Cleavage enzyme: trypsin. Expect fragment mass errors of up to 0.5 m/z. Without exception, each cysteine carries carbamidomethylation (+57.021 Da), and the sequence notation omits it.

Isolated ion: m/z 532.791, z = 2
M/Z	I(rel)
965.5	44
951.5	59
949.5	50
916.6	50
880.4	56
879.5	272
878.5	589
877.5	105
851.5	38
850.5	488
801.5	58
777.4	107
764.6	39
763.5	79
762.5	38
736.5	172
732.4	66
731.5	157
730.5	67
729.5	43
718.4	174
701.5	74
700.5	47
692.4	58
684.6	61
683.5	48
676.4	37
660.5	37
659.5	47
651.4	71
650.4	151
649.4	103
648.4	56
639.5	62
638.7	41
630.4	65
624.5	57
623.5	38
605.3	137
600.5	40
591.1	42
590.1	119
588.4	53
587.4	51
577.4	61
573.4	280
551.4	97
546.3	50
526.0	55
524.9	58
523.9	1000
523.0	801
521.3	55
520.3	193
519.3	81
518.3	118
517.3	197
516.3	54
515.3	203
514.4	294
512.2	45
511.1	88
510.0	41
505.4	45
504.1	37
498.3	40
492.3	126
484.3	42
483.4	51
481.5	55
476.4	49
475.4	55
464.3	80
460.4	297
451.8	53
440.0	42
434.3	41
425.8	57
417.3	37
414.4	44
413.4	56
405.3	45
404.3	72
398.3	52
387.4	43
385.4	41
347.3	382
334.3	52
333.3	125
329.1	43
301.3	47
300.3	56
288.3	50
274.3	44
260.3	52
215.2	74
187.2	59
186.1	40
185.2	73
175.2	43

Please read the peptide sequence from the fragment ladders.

The precursor appears at m/z 532.791 with charge 2+; its neutral mass is 1063.567 Da.

y ions read from the C-terminal end; the starting point is water plus a proton (19.018):
y1 175.2: +156.2 = R
y3 347.3: +172.1 = a gap that fits A + T, or D + G (order open)
y4 460.4: +113.1 = L/I
y5 573.4: +113.0 = L/I
y6 736.5: +163.1 = Y
y7 850.5: +114.0 = N
y8 951.5: +101.0 = T
The last y ion falls 113.1 short of MH+, which corresponds to L/I

Starting from a proton (1.007), the b series reads from the N-terminus:
b2 215.2: +214.2 = a gap that fits D + V, or L/I + T (order open)
b4 492.3: +277.1 = a gap that fits N + Y (order open)
b5 605.3: +113.0 = L/I
b6 718.4: +113.1 = L/I
Delta (MH+ - H2O - last b): 328.2 = an unread stretch

These singly charged ions give only part of the sequence: LTNYLL<172.1>R. I and L are not distinguished.

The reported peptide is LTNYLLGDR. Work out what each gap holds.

The gap of 172.1 is GD, calculated 172.048.
The whole peptide comes to 1063.566 Da, against 1063.567 measured.

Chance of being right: 99%
What each peak is:
mz,ion
175.2,y1
347.3,y3
460.4,y4
573.4,y5
736.5,y6
850.5,y7
951.5,y8
215.2,b2
492.3,b4
605.3,b5
718.4,b6
587.4,b5-H2O
588.4,b5-NH3
700.5,b6-H2O
701.5,b6-NH3
187.2,a2
523.9,p-H2O++
851.5,y7 13C